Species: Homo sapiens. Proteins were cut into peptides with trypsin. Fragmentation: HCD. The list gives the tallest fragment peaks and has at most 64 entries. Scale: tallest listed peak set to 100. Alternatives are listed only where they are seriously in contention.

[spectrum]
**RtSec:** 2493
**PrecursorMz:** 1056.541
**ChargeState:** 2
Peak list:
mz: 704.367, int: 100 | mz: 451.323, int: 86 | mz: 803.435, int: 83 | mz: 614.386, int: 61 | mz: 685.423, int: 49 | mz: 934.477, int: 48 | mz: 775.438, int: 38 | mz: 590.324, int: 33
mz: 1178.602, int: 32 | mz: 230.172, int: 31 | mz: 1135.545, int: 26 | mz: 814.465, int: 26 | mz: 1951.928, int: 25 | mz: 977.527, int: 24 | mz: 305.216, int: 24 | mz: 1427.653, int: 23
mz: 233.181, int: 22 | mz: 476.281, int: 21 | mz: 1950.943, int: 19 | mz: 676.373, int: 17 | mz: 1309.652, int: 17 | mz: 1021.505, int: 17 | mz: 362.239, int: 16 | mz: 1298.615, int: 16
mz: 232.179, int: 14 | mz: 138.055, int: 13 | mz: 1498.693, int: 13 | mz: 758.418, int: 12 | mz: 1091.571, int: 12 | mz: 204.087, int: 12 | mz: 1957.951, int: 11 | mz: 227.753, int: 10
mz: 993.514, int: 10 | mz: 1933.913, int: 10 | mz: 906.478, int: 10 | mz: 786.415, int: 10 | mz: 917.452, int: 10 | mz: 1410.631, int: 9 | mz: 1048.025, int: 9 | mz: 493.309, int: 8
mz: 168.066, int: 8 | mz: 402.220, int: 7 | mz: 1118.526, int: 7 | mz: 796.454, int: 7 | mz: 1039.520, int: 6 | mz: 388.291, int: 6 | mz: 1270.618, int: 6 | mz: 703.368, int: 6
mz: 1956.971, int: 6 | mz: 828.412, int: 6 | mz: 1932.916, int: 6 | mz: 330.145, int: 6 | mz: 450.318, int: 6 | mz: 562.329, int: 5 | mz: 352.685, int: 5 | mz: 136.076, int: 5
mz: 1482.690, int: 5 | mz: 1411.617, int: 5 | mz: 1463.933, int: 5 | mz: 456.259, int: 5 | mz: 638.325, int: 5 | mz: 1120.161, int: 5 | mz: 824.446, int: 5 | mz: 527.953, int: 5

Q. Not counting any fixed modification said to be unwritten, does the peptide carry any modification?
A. Yes, it is modified: a TMTpro tag on the N-terminus and a TMTpro tag on K13.

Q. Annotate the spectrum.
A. {"y1": 451.323, "y2": 614.386, "y3": 685.423, "y4": 814.465, "y5": 977.527, "y6": 1091.571, "y7": 1178.602, "y8": 1309.652, "b1": 362.239, "b2": 476.281, "b3": 590.324, "b4": 704.367, "b5": 803.435, "b6": 934.477, "b7": 1021.505, "b8": 1135.545, "b9": 1298.615, "b10": 1427.653, "b11": 1498.693, "y4-18": 796.454, "b5-17": 786.415, "b6-17": 917.452, "b8-17": 1118.526, "b10-17": 1410.631, "a3": 562.329, "a4": 676.373, "a5": 775.438, "a6": 906.478, "a7": 993.514, "a9": 1270.618, "parent-17(2+)": 1048.025, "immonium Y": 136.076, "whole tag": 305.216}

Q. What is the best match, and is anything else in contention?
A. (tmtpro)-GNNNVMSNYEAYK(tmtpro)
Assignment confidence: confident, 99%

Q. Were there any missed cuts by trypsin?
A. No missed cleavages.